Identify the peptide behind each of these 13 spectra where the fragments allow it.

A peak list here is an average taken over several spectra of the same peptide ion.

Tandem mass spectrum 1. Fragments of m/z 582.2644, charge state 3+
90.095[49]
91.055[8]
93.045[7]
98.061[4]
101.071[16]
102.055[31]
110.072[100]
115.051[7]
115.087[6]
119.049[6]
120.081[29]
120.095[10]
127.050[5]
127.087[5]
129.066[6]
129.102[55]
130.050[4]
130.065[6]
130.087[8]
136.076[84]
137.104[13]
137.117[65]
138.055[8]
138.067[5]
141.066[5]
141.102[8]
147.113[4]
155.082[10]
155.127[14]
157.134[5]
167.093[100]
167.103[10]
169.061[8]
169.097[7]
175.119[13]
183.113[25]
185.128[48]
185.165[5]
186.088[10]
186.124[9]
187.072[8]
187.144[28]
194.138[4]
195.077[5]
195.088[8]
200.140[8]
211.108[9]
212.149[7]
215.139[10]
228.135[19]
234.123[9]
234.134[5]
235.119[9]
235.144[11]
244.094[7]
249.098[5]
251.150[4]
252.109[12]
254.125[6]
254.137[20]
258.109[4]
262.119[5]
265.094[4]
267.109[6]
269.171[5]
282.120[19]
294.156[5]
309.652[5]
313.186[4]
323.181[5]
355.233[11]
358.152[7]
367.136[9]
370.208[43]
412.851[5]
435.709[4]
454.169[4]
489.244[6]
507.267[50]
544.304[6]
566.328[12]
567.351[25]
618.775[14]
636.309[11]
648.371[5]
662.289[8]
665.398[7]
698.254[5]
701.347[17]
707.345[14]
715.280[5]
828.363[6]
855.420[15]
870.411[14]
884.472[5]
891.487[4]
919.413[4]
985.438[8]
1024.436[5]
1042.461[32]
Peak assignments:
- b2, 228.135
- b7, 828.363
- b2-NH3, 211.108
- a2, 200.140
- imm Q, 101.071
- imm E, 102.055
- imm H, 110.072
- imm F, 120.081
- imm Y, 136.076
Candidates, best first:
1) LNFSH(cam)GDYAEHGQR(cam) - 40%
2) LNFSHGDYAEH(cam)GQR(cam) - 10%
3) LNFSHGD(cam)YAEHGQR(cam) - 5%
4) other - 45%

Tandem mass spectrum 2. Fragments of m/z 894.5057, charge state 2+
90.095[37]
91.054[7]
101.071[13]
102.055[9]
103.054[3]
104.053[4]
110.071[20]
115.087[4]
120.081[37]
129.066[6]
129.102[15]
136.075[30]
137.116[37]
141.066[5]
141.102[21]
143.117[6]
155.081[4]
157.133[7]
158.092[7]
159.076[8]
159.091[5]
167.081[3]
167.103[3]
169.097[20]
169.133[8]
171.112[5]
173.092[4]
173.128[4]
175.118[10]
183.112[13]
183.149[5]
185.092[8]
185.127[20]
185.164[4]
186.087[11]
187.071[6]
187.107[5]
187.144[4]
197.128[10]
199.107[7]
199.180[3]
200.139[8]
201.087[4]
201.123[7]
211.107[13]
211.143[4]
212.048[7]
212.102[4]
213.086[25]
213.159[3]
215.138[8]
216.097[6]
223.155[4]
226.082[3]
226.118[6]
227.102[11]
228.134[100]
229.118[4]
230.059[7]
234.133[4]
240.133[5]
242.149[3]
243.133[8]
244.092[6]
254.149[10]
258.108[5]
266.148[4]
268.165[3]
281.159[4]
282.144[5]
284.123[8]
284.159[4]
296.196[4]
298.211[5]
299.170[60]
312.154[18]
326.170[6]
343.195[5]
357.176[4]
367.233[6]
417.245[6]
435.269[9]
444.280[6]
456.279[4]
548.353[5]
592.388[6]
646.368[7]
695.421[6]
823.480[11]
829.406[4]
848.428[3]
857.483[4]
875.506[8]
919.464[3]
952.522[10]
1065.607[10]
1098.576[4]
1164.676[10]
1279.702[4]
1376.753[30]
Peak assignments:
- y1, 185.127
- y2, 298.211
- y3, 435.269
- y4, 548.353
- y5, 695.421
- y6, 823.480
- y7, 952.522
- y8, 1065.607
- y9, 1164.676
- y10, 1279.702
- y11, 1376.753
- b2, 228.134
- b3, 299.170
- b2-NH3, 211.107
- b3-H2O, 281.159
- b3-NH3, 282.144
- a2, 200.139
- internal PDV, 312.154
- internal LPD, 326.170
- imm Q, 101.071
- imm E, 102.055
- imm H, 110.071
- imm F, 120.081
Candidates, best first:
1) LNALPDVLEQFIHLR(+10) - 99%

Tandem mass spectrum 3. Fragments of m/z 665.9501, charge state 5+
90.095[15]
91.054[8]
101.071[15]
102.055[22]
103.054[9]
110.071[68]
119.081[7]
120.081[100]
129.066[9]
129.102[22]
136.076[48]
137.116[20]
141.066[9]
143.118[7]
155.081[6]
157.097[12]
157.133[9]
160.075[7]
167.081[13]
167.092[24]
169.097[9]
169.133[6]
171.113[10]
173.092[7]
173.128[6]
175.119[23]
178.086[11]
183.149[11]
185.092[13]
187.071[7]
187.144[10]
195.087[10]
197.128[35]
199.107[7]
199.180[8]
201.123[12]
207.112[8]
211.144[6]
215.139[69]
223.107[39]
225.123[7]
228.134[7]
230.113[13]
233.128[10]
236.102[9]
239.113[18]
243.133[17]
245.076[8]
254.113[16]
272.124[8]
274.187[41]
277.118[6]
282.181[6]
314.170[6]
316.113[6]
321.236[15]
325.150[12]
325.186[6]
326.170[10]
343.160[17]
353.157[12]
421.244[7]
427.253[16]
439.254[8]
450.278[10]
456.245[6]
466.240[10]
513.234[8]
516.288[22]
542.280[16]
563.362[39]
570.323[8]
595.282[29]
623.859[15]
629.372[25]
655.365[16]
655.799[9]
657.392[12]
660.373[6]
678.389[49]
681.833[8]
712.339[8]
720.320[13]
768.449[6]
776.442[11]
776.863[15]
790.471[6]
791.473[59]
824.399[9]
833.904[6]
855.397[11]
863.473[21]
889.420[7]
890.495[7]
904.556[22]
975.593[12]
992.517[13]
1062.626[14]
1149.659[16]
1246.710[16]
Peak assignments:
- y2, 321.236
- y3, 450.278
- y4, 563.362
- y4 2+, 282.181
- y5, 678.389
- y6, 791.473
- y7, 904.556
- y8, 975.593
- y9, 1062.626
- y10, 1149.659
- y11, 1246.710
- y11 2+, 623.859
- b2, 243.133
- y1-H2O, 137.116
- y5-H2O, 660.373
- b2-H2O, 225.123
- b4-H2O, 439.254
- b12-H2O 2+, 681.833
- b15-H2O 2+, 824.399
- b16-NH3 2+, 889.420
- a1, 102.055
- a2, 215.139
- internal PSS-H2O, 254.113
- internal PSS, 272.124
- internal ELA, 314.170
- internal ADE, 316.113
- internal PSSA, 343.160
- internal PSSAI, 456.245
- imm Q, 101.071
- imm H, 110.071
- imm Y, 136.076
Candidates, best first:
1) ELLTQMGHLYGHVADELATPSSAILDIER(+10)K(+8) - 90%

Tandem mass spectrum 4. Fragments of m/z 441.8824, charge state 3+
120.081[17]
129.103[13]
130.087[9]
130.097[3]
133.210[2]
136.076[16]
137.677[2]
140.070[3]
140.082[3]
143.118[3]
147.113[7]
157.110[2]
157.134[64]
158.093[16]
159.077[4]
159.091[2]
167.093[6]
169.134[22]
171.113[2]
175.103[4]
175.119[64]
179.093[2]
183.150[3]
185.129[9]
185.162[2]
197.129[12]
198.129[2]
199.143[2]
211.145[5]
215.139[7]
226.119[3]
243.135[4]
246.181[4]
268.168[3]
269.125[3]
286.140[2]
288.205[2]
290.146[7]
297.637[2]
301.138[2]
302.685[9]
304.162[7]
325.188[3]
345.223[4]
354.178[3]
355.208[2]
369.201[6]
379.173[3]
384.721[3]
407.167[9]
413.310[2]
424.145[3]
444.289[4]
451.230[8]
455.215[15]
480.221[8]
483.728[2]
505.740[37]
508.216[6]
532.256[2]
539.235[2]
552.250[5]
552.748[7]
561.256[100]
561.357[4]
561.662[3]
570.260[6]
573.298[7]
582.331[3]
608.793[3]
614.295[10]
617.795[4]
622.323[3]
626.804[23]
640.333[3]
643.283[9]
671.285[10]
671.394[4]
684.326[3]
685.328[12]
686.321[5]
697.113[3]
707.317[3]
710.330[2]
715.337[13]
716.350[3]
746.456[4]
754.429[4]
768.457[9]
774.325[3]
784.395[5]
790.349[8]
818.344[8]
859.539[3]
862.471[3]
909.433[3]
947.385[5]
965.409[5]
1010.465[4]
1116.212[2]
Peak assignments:
- y1, 175.119
- y2, 304.162
- y3, 451.230
- y3 2+, 226.119
- y4, 614.295
- y5, 715.337
- y6 2+, 455.215
- y7, 1010.465
- y7 2+, 505.740
- y8 2+, 570.260
- y9 2+, 626.804
- b2, 185.129
- y1-H2O, 157.110
- y1-NH3, 158.093
- y8-H2O 2+, 561.256
- y9-H2O 2+, 617.795
- a2, 157.134
- internal LE-CO, 215.139
- internal LE, 243.135
- imm F, 120.081
- imm Y, 136.076
- y5 isotope, 716.350
Candidates, best first:
1) ALETH(cam)TYFER - 99%

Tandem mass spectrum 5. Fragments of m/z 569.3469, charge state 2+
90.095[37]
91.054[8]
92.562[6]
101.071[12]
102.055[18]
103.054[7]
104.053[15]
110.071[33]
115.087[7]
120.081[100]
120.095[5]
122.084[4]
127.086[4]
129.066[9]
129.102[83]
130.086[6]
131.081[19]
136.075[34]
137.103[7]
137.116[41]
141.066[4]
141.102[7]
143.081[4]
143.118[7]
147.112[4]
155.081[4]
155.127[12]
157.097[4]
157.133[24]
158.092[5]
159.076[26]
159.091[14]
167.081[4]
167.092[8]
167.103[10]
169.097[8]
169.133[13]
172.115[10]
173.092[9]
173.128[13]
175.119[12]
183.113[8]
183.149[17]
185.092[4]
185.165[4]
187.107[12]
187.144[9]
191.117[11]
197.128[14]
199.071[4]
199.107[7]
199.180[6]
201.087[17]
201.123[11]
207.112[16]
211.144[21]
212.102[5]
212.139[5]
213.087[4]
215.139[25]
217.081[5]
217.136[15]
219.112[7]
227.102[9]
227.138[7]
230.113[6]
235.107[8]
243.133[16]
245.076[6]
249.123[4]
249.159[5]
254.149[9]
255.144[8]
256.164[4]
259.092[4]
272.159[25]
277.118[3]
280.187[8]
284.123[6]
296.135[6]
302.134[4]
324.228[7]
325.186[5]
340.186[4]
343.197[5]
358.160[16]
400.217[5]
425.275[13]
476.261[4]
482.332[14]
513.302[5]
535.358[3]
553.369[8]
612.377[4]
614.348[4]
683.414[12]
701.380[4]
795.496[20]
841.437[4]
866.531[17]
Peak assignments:
- y4, 482.332
- y7, 795.496
- y8, 866.531
- b2, 159.076
- b3, 272.159
- b4, 343.197
- b2-H2O, 141.066
- b3-H2O, 254.149
- b4-H2O, 325.186
- a2, 131.081
- imm E, 102.055
Candidates, best first:
1) SALALAELAIR(+10) - 90%

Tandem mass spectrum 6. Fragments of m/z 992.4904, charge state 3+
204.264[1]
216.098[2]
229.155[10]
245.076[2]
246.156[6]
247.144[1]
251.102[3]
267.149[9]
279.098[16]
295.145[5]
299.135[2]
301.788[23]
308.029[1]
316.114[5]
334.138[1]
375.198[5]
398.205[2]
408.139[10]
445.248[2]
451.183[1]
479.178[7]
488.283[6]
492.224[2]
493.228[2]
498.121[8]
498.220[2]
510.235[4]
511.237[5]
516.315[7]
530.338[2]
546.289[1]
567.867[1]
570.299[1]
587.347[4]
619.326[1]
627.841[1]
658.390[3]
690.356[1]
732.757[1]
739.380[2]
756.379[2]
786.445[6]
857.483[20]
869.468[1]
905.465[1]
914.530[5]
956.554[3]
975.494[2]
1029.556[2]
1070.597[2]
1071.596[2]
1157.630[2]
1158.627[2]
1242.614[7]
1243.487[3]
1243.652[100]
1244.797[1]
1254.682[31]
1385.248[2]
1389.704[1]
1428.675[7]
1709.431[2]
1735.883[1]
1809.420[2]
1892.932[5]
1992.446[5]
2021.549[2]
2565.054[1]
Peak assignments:
- y2, 246.156
- y3, 375.198
- y4, 488.283
- y5, 587.347
- y6, 658.390
- y7, 786.445
- y8, 857.483
- y9, 956.554
- y10, 1070.597
- y11, 1157.630
- y12, 1254.682
- y12 2+, 627.841
- y12-NH3 2+, 619.326
- internal DE, 245.076
- internal SY, 251.102
- internal YD, 279.098
- internal PSN, 299.135
- internal DEA, 316.114
- internal PSNV, 398.205
- internal YDE, 408.139
- internal YDEA, 479.178
- y10 isotope, 1071.596
- y11 isotope, 1158.627
Candidates, best first:
1) RASYTM(ox)EFLKYDEAPSNVAQAVIEAR - 90%

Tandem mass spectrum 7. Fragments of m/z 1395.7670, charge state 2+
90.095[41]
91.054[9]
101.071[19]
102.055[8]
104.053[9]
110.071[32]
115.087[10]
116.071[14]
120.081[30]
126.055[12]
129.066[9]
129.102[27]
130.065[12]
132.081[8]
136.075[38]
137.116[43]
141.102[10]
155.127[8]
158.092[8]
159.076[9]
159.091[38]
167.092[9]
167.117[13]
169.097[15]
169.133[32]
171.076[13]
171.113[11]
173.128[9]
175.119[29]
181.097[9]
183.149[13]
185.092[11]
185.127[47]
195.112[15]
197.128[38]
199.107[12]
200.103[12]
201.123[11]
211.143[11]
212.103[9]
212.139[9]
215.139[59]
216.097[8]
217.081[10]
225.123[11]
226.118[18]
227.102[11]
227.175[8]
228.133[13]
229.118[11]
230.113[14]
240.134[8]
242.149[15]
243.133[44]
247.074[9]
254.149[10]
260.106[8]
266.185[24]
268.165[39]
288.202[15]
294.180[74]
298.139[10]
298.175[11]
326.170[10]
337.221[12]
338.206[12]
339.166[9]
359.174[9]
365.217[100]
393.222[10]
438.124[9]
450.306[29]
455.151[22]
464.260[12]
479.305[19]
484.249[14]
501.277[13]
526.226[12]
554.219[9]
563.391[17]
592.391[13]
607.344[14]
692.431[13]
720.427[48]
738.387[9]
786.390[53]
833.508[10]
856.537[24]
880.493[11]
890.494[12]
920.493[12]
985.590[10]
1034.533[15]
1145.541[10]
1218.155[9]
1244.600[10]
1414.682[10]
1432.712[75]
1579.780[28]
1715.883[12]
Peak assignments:
- y1, 185.127
- y3, 393.222
- y4, 464.260
- y9, 920.493
- y10, 1034.533
- y14, 1432.712
- y15, 1579.780
- y16, 1715.883
- y23 2+, 1218.155
- b2, 243.133
- b7, 720.427
- b8, 833.508
- y1-H2O, 167.117
- b2-H2O, 225.123
- b3-H2O, 338.206
- a1, 102.055
- a2, 215.139
- a7, 692.431
- internal PVA, 268.165
- internal PPV, 294.180
- internal PPVA, 365.217
- imm H, 110.071
- imm F, 120.081
Candidates, best first:
1) ELLPPVALLEK(+8)FPATENAANTVAHAR(+10) - 90%

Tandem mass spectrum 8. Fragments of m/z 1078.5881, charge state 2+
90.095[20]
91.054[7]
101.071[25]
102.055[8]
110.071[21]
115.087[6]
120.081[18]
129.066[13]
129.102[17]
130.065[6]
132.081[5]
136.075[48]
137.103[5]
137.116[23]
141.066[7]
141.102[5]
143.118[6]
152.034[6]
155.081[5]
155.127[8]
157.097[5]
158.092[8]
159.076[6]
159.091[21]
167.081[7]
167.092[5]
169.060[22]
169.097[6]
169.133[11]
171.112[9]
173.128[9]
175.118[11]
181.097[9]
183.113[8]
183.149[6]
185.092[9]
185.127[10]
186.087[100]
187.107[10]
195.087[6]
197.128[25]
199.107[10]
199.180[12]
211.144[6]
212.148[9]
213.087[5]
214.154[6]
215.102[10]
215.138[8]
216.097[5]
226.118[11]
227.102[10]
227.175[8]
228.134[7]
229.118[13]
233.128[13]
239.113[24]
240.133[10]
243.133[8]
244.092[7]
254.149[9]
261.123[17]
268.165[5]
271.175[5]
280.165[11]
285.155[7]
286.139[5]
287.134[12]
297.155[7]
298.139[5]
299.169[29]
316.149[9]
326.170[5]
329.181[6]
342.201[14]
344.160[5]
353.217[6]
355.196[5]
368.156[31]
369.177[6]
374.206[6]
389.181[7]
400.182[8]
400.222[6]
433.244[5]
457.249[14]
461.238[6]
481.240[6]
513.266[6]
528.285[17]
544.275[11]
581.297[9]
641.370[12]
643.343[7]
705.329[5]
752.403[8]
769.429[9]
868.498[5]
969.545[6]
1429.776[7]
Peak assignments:
- y1, 155.127
- y2, 212.148
- y5, 457.249
- y6, 528.285
- y7, 641.370
- y8, 769.429
- y9, 868.498
- y10, 969.545
- y14, 1429.776
- b2, 186.087
- b3, 299.169
- y1-H2O, 137.116
- y8-NH3, 752.403
- b2-NH3, 169.060
- a2, 158.092
- a3, 271.175
- internal TPS, 286.139
- internal DVT-H2O, 298.139
- internal DVT, 316.149
- internal TVQ, 329.181
- internal IID, 342.201
- internal PSLY, 461.238
- imm Q, 101.071
- imm Y, 136.075
Candidates, best first:
1) GQIIDVTPSLYTVQLAGTSGK(+8) - 99%

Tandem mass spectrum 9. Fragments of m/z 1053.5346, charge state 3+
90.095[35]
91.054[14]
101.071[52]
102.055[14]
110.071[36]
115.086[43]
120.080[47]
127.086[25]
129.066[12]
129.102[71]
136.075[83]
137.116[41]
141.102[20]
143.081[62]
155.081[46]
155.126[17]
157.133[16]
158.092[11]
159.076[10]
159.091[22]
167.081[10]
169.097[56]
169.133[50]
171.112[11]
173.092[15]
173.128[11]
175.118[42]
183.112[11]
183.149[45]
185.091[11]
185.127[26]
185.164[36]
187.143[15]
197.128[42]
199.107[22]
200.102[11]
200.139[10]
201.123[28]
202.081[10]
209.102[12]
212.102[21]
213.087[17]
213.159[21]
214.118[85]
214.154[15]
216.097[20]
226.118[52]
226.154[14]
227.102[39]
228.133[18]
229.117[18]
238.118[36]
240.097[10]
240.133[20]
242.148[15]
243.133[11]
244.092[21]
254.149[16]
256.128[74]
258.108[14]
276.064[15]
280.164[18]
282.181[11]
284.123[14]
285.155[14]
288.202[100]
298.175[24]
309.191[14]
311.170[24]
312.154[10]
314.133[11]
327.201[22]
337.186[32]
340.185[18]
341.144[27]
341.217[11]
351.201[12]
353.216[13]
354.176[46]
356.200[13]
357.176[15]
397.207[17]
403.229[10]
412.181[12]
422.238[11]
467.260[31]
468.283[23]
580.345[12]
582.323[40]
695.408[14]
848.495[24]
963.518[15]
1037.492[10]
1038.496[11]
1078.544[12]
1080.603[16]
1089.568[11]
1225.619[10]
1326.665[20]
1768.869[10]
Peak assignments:
- y1, 175.118
- y2, 288.202
- y3, 403.229
- y7, 848.495
- y8, 963.518
- y9, 1078.544
- b2, 143.081
- b3, 214.118
- b4, 285.155
- b7, 582.323
- y1-NH3, 158.092
- a2, 115.086
- internal TGP-H2O, 238.118
- internal AAP, 240.133
- internal TGP, 256.128
- internal PVT-H2O, 280.164
- internal PLA, 282.181
- internal PVT, 298.175
- internal AAAP, 311.170
- internal PLAD, 397.207
- imm Q, 101.071
- imm E, 102.055
- imm F, 120.080
Candidates, best first:
1) AAAAPVTGPLADDPIQETITF(deam)DDFAKVDLR - 90%

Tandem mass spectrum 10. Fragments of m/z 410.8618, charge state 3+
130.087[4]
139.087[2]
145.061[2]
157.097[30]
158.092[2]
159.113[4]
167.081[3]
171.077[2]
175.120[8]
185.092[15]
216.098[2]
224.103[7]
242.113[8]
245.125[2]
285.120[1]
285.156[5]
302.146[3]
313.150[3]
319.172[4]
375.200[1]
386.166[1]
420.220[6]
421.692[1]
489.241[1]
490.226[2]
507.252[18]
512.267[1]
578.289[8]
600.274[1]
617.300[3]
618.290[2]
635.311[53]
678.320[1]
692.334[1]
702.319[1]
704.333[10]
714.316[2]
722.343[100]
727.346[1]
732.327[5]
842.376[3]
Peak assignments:
- y1, 175.120
- y3, 375.200
- y4, 512.267
- y6, 727.346
- y7, 842.376
- y7 2+, 421.692
- y1-NH3, 158.092
- b2-H2O, 185.092
Candidates, best first:
1) TTSVDTNHAER - 90%

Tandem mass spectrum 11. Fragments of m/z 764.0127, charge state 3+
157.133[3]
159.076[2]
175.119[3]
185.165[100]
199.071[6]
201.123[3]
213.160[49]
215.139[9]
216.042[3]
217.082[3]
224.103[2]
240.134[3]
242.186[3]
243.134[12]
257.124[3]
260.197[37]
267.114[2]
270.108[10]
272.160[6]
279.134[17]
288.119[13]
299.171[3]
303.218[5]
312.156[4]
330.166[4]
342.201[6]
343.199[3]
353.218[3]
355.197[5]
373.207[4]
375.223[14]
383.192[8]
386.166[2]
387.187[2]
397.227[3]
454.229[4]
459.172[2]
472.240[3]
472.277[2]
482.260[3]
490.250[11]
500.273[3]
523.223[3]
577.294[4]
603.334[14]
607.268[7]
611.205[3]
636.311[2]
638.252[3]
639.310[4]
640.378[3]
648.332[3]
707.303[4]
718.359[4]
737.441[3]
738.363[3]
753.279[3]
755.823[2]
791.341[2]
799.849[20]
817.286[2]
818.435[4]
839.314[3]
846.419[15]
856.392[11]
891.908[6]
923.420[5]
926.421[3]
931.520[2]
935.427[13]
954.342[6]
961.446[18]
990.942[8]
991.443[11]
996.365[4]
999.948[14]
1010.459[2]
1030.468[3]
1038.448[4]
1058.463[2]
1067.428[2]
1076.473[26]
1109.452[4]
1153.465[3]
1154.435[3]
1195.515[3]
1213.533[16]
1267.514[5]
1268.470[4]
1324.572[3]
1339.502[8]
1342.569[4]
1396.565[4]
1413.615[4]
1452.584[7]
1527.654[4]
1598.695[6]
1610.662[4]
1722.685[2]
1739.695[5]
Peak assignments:
- y2, 260.197
- y3, 375.223
- y4, 490.250
- y5, 603.334
- y6, 718.359
- y8, 846.419
- y9, 961.446
- b2, 213.160
- b3, 342.201
- b5, 500.273
- y2-H2O, 242.186
- y4-H2O, 472.240
- y10-NH3, 1058.463
- y11-NH3 2+, 638.252
- b5-H2O, 482.260
- a2, 185.165
- a5, 472.277
- internal SA, 159.076
- internal ES-H2O, 199.071
- internal LE-CO, 215.139
- internal ES, 217.082
- internal LE, 243.134
- internal ANA, 257.124
- internal ESA-H2O, 270.108
- internal SAI, 272.160
- internal ESA, 288.119
- internal IAN, 299.171
- internal LES-H2O, 312.156
- internal LES, 330.166
- internal SAIA, 343.199
- internal ANAE, 386.166
- internal DIDD, 459.172
Candidates, best first:
1) VLESAIANAEH(ph)NDGADIDDLK - 99%

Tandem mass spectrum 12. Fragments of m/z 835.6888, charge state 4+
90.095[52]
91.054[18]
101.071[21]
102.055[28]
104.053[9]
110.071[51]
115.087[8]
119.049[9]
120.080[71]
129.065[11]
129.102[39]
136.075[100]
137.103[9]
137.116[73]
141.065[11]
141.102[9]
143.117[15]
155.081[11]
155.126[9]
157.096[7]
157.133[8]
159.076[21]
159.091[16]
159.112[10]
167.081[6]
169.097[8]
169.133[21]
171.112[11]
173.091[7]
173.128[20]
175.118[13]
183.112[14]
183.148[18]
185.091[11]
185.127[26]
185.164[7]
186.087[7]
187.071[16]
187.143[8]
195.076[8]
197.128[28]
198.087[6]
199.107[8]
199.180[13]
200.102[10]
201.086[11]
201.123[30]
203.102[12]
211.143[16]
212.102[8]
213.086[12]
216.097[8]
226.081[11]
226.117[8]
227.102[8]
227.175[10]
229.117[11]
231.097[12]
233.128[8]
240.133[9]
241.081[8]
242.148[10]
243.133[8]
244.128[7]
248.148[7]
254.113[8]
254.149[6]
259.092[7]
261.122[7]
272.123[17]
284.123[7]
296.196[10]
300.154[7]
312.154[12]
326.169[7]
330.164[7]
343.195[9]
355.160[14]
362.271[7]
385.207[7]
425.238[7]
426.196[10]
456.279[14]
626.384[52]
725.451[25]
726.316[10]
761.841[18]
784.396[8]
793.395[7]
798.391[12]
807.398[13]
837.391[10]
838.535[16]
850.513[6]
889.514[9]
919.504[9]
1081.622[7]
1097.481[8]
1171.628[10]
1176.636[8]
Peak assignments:
- y1, 185.127
- y2, 242.148
- y3, 343.195
- y4, 456.279
- y6, 626.384
- y7, 725.451
- y8, 838.535
- y10, 1081.622
- b2, 229.117
- y3-NH3, 326.169
- a1, 102.055
- a2, 201.123
- internal PVV, 296.196
- internal VTE-H2O, 312.154
- internal VTE, 330.164
- imm F, 120.080
- imm Y, 136.075
Candidates, best first:
1) EVKELTER(+10)NGFAGYPVVTEENELVGIITGR(+10) - 90%

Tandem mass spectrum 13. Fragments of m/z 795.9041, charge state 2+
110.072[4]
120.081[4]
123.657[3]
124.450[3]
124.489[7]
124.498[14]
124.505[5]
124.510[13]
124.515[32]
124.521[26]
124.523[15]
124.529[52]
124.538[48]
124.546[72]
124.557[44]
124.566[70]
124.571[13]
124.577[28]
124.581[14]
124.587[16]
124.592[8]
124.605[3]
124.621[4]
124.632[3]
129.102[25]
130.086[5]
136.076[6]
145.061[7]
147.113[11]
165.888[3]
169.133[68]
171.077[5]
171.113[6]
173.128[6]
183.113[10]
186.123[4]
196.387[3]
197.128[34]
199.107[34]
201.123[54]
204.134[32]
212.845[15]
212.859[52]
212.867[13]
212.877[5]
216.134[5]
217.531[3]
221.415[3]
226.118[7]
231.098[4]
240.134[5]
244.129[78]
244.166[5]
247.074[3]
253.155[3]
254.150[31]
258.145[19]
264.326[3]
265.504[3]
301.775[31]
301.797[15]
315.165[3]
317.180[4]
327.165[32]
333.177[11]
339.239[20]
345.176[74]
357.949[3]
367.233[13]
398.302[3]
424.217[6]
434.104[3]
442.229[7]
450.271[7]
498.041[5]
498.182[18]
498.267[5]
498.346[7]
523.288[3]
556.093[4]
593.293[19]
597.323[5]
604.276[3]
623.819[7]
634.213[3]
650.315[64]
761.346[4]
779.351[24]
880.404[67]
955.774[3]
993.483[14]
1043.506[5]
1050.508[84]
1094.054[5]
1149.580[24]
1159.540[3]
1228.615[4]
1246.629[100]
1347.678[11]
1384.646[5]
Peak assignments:
- y1, 147.113
- y2, 204.134
- y3, 333.177
- y5, 593.293
- y6, 650.315
- y7, 779.351
- y8, 880.404
- y9, 993.483
- y10, 1050.508
- y11, 1149.580
- y12, 1246.629
- y12 2+, 623.819
- y13, 1347.678
- b2, 145.061
- b3, 244.129
- b4, 345.176
- b5, 442.229
- y1-H2O, 129.102
- y1-NH3, 130.086
- y2-H2O, 186.123
- y3-H2O, 315.165
- y7-H2O, 761.346
- y12-H2O, 1228.615
- b3-H2O, 226.118
- b4-H2O, 327.165
- b5-H2O, 424.217
- b6-H2O, 523.288
- a3, 216.134
- a4, 317.180
- internal GVT-H2O, 240.134
- internal PVG, 254.150
- internal GVT, 258.145
- internal PVGI, 367.233
- internal PVGITE, 597.323
- imm Y, 136.076
Candidates, best first:
1) SGVTPVGITEGPYEGK - 99%

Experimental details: The biological material was derived from Escherichia coli. Ions fragmented via HCD.